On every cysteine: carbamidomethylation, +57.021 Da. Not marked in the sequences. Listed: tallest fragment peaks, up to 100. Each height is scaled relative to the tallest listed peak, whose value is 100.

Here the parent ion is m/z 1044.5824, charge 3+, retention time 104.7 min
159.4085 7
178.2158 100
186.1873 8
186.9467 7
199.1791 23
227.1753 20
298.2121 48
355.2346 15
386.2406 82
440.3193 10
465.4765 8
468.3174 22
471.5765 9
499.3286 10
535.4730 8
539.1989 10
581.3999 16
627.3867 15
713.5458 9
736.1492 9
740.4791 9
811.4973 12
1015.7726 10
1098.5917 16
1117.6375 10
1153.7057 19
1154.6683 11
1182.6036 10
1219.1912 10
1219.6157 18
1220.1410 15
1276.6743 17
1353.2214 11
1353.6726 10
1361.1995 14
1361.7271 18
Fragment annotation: y4 = 386.2406, y5 +I = 499.3286, y6 +Q = 627.3867, y7 +L = 740.4791, y8 +A = 811.4973, y11 +TLQ = 1153.7057, y22^2+ = 1219.6157, y25^2+ +GLI = 1361.1995, b2 +IL = 227.1753, b3 +A = 298.2121, b5 +IG = 468.3174, b6 +L = 581.3999, a2 = 199.1791, a5 = 440.3193, LQI internal = 355.2346
Call: ILAIGLINEALDEGDAQK[+114.0429]TLQALQIPAAK
Estimated probability: 0.90
Explained intensity: 51%
Cleavages seen: 12 of 28
From protein: Ras GTPase-activating-like protein IQGAP1 (IQGAP1, P46940)
Residues: 539-567
Precursor neutral mass: 3130.725 Da

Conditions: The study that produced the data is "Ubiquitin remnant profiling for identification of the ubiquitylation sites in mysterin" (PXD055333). The sample material stems from Homo sapiens. Sample conditions: strain: HEK293T; material: cells; genotype: mysterin RING finger and RZ finger mutant (H4014N/H4509A) overexpression; extract: K-ε-GG ubiquitin remnant peptide enrichment. The proteins had been digested by trypsin. The measurements used Orbitrap Fusion Lumos as the mass spectrometer and HCD for fragmentation.